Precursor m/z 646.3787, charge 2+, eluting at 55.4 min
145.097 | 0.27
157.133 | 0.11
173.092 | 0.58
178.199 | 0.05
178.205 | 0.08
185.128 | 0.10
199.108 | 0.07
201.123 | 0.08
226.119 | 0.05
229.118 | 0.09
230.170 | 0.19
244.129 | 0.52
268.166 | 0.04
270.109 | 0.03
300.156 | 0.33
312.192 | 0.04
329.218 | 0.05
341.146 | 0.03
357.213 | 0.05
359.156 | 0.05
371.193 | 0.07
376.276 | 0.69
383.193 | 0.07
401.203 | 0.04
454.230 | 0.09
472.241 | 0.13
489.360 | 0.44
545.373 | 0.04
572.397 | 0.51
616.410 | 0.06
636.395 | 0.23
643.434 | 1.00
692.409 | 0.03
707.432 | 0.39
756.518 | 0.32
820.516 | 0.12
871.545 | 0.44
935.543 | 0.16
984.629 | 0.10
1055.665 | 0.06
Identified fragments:
145.097 → a2
157.133 → int. AL-CO
173.092 → b2
185.128 → int. AL
201.123 → int. LD-CO
226.119 → b3-H2O
229.118 → int. LD
230.170 → whole tag
244.129 → b3
300.156 → int. ALD
329.218 → a4
357.213 → b4
371.193 → int. AALD
376.276 → y1
454.230 → b5-H2O
472.241 → b5
489.360 → y2
572.397 → y3-CH4SO
636.395 → y3
643.434 → y4-CH4SO
707.432 → y4
756.518 → y5-CH4SO
820.516 → y5
871.545 → y6-CH4SO
935.543 → y6
984.629 → y7-CH4SO
1055.665 → y8-CH4SO
Interpretation: TAALDIAM[Oxidation]IK[TMT6plex]
Confidence: confident
Formula: C54[13C]4H103N12[15N]O17S
Matched intensity: 92%
Cleavages seen: 8 of 9
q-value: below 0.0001
Organism: Mus musculus
Neutral mass: 1290.743 Da

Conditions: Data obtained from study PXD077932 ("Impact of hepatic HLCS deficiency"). Sample origin: Mus musculus. Enzyme: trypsin. The mass spectrometer used was Orbitrap Fusion Lumos, with HCD as the fragmentation method.